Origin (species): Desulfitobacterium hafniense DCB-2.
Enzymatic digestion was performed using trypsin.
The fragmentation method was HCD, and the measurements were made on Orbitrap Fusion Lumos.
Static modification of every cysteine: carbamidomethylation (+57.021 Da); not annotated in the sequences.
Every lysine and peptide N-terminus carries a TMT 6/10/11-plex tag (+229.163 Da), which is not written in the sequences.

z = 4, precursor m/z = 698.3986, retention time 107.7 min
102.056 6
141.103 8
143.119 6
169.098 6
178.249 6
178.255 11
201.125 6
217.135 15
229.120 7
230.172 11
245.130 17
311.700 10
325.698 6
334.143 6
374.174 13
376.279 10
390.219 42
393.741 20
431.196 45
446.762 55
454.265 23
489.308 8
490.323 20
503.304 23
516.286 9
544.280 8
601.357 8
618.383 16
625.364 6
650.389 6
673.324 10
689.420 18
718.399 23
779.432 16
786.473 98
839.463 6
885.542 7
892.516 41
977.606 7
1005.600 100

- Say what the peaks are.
  102.056 Imm-E
141.103 internal PA-CO
169.098 internal PA
201.125 internal VE-CO
217.135 internal PF-CO
229.120 internal VE
230.172 intact tag
245.130 internal PF
325.698 b4++
334.143 internal FEG
374.174 internal PFE
376.279 y1
390.219 b5++
393.741 y5++
431.196 internal PFEG
446.762 b6++
454.265 b2
490.323 y2
503.304 b7++
544.280 internal PFEGI
601.357 y3-NH3
618.383 y3
625.364 b9++
650.389 b4
673.324 internal PFEGIE
689.420 y4
718.399 b11++
779.432 b5
786.473 y5
839.463 b13++
885.542 y6
892.516 b6
977.606 a7
1005.600 b7

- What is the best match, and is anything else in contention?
  SHPVELIPFEGIEVEVPAQNK
Chance of being right: 99%
Runners-up: -

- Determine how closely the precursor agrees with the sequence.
  Calculated m/z 698.3915 implies an error of +10.2 ppm.